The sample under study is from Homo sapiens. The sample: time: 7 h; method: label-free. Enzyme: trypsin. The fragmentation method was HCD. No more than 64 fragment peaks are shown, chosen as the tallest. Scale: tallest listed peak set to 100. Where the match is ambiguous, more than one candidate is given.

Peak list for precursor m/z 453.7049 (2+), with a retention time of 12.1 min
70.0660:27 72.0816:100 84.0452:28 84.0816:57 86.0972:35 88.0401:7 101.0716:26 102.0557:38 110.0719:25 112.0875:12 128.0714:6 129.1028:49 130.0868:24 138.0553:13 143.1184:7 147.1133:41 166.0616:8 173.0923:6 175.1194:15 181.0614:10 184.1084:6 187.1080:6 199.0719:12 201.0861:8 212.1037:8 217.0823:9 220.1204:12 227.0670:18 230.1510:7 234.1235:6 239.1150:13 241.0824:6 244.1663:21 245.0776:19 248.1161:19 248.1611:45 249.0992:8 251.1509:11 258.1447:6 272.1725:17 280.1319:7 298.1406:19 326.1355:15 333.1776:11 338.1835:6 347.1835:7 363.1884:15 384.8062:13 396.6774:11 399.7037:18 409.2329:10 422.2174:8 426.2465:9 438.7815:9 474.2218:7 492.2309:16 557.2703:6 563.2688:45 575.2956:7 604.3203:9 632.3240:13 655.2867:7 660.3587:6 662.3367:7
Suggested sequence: EDVAEDTK
Assignment confidence: firm, 99%
PTMs: none | Elemental formula: C36H59N9O18 | Calculated mass: 905.3978 Da | Explained intensity: 51% | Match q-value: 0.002 | Protein: GEM-interacting protein (GMIP, Q9P107) | Location: 834-841 | Neutral mass: 905.395 Da
Fragment matches: 147.1133 y1; 248.1611 y2; 363.1884 y3; 492.2309 y4; 563.2688 y5; 662.3367 y6; 245.0776 b2; 129.1028 y1-H2O; 130.0868 y1-NH3; 230.1510 y2-H2O; 474.2218 y4-H2O; 227.0670 b2-H2O; 326.1355 b3-H2O; 102.0557 a1; 217.0823 a2; 72.0816 Imm-V; 84.0452 Imm-E-H2O; 84.0816 Imm-K-NH3; 88.0401 Imm-D